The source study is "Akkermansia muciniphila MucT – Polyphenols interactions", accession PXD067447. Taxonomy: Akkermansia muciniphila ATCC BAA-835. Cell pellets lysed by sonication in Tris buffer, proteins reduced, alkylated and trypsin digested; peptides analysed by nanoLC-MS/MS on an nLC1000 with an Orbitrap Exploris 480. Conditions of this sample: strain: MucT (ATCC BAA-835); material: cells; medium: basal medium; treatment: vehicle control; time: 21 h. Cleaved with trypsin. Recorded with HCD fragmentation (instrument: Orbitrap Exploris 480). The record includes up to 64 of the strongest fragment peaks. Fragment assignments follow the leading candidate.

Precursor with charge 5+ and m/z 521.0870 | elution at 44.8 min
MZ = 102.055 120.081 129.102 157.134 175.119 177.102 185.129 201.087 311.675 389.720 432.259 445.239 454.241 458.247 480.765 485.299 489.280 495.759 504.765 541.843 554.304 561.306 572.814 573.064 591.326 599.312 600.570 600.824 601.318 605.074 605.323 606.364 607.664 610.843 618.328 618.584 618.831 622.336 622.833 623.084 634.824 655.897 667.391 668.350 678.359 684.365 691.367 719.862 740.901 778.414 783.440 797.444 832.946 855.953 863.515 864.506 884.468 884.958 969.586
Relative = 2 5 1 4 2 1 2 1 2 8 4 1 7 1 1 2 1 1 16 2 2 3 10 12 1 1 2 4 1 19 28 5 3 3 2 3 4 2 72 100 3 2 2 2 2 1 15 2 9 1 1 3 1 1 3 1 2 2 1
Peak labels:
102.055: imm E
120.081: imm F
157.134: a2
175.119: y1
185.129: b2
311.675: y5++
389.720: y7++
445.239: y8-H2O++
454.241: y8++
458.247: y4-NH3
495.759: y9-H2O++
504.765: y9++
561.306: y10++
607.664: y16+++
610.843: y11++
622.336: y5
668.350: y12++
678.359: y18+++
691.367: b12++
719.862: y13++
740.901: b13++
797.444: b14++
832.946: y15++
Best candidate: IAEVRPDRLICDVLTEGVFGSRR
ID confidence: 0.99
Molecular formula: C112H189N35O34S
Monoisotopic mass: 2600.3857 Da
Precursor error: +5.0 ppm
Share of listed intensity explained: 24%
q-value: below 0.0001
Neutral mass: 2600.399 Da